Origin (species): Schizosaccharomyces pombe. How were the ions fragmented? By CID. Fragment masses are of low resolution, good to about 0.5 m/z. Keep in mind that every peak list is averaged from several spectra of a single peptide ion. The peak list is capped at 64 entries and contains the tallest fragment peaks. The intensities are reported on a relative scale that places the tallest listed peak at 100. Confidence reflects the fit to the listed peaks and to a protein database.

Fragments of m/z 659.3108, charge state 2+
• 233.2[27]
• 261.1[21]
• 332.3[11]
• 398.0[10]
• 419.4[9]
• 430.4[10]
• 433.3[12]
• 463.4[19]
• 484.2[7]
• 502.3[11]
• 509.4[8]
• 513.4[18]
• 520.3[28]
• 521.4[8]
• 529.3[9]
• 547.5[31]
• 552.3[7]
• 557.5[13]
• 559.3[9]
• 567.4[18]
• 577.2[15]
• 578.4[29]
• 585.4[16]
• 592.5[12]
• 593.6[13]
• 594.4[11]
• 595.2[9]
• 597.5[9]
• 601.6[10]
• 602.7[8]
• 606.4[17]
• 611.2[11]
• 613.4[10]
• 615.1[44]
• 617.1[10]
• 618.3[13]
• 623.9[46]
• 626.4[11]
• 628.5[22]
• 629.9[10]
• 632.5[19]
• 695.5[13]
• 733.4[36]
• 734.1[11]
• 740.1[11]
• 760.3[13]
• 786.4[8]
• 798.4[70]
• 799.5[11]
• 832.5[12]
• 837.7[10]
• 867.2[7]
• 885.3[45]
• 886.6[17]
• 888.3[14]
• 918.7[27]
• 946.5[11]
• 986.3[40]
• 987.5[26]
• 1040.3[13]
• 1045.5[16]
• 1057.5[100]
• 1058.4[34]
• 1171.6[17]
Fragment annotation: a2 at 233.2; b2 at 261.1; b3 at 332.3; b4 at 433.3; y4 at 463.4; b5-H2O at 502.3; b5 at 520.3; b5 13C at 521.4; y10^2+ at 529.3; b6-H2O at 559.3; b6 at 577.2; y5 at 578.4; y7 at 798.4; y7 13C at 799.5; y8-H2O at 867.2; y8 at 885.3; y9 at 986.3; y10 at 1057.5; y10 13C at 1058.4; b11 at 1171.6
First choice: FIATSGYDGC(+57.02)VK
Confidence: confident
Modified residues: carbamidomethylation on C10
Formula: C58H88N14O19S
Monoisotopic mass: 1316.6071 Da
Protein match: Uncharacterized WD repeat-containing protein C227.12 (SPAC227.12, Q9UTC7)
Position in protein: 407-418
Taxon: Schizosaccharomyces pombe